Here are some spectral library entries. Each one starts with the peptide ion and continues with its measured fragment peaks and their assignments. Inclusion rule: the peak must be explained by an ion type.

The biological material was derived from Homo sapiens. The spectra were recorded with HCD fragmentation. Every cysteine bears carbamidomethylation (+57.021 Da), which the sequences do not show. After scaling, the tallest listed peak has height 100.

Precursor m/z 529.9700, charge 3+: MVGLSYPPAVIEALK
840.52 <100> y8+
469.29 <83> y9++
203.12 <46> a2+
937.57 <39> y9+
136.08 <36> Imm-Y
743.47 <31> y7+
672.43 <24> y6+
573.36 <24> y5+
420.76 <21> y8++
581.33 <18> internal PAVIEA
651.32 <17> b6+
633.31 <15> b6-H2O+
460.28 <14> y4+
231.12 <13> b2+
288.14 <11> b3+
240.13 <10> internal GLS-H2O
147.11 <10> y1+
268.17 <10> internal PAV
331.23 <10> y3+
258.15 <8> internal GLS
169.10 <8> internal PA
129.10 <8> y1-H2O+
143.12 <8> internal GL-CO
314.17 <7> internal IEA
260.20 <7> y2+
510.30 <7> internal PAVIE
171.11 <6> internal GL
266.15 <6> internal PPA
607.34 <6> internal PPAVIE
373.23 <6> a4+
488.26 <6> b5+
470.24 <6> b5-H2O+
365.22 <5> internal PPAV
223.11 <5> internal SY-CO
623.32 <5> a6+
413.24 <4> internal AVIE
251.10 <4> internal SY
381.25 <4> internal PAVI
401.22 <4> b4+
1187.67 <4> y11+
916.46 <4> b9+
243.13 <4> internal IE
P(correct): 0.90

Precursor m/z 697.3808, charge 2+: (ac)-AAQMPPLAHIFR
950.56 <100> y8+
200.10 <42> internal AQ
475.79 <42> y8++
313.15 <35> b3+
185.09 <25> b2+
853.51 <20> y7+
1081.61 <17> y9+
427.26 <9> y7++
933.54 <6> y8-NH3+
572.33 <5> y4+
643.37 <5> y5+
322.19 <4> y2+
756.46 <3> y6+
120.08 <3> Imm-F
444.19 <3> b4+
516.30 <3> internal PPLAH
175.12 <2> y1+
261.16 <2> internal IF
379.24 <2> internal PPLA
629.38 <2> internal PPLAHI
435.28 <1> y3+
308.20 <1> internal PPL
295.14 <1> b3-H2O+
233.17 <1> internal IF-CO
211.15 <1> internal PL
P(correct): 0.99